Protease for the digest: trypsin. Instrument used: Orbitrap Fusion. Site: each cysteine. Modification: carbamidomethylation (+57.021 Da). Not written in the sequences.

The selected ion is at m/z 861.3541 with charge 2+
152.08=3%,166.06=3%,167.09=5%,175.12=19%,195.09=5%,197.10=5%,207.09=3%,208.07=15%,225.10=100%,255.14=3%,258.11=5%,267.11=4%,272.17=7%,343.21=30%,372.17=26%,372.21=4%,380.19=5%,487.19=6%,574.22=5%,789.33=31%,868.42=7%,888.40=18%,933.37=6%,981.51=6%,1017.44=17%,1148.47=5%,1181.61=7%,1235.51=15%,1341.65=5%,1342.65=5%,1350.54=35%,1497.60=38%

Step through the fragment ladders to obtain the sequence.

Neutral precursor mass: 1720.694 Da, from m/z 861.3541 at charge 2+.

From a start of water plus a proton (19.018), the y ions read from the C-terminal end:
y1 175.12: +156.10 = R
y2 272.17: +97.05 = P
y3 343.21: +71.04 = A
y(n) 789.33: +446.12 = an unread stretch
y(n) 888.40: +99.07 = V
y(n) 1017.44: +129.04 = E
y(n) 1148.47: +131.03 = M
y(n) 1235.51: +87.04 = S
y(n) 1350.54: +115.03 = D
y(n) 1497.60: +147.06 = F
Between the last y ion and the whole peptide (MH+): 224.10 = possibly H + S (order not shown)

b-ion ladder, read starting at the N-terminus, from a single proton (1.007):
b2 225.10: +224.09 = possibly H + S (order not shown)
b3 372.17: +147.07 = F
b4 487.19: +115.02 = D
b5 574.22: +87.03 = S
b(n) 933.37: +359.15 = an unread stretch

Combined: (224.09 Da)FDSMEV(446.12 Da)APR. These steps give only the mass of each gap.

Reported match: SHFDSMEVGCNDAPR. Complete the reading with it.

224.09 Da is SH, whose residues add up to 224.091.
446.12 Da is GC[Carbamidomethyl]ND, whose residues add up to 446.122.
The peptide's calculated mass is 1720.693 Da.

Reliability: 0.99
Fragment annotation:
y(1)	175.12
a(2)	197.10
b(2)-H2O	207.09
b(2)	225.10
y(2)-NH3	255.14
y(2)	272.17
y(3)	343.21
b(3)	372.17
b(4)	487.19
b(5)	574.22
y(7)	789.33
y(8)	888.40
b(8)	933.37
y(9)	1017.44
y(10)	1148.47
y(11)	1235.51
y(12)	1350.54
y(13)	1497.60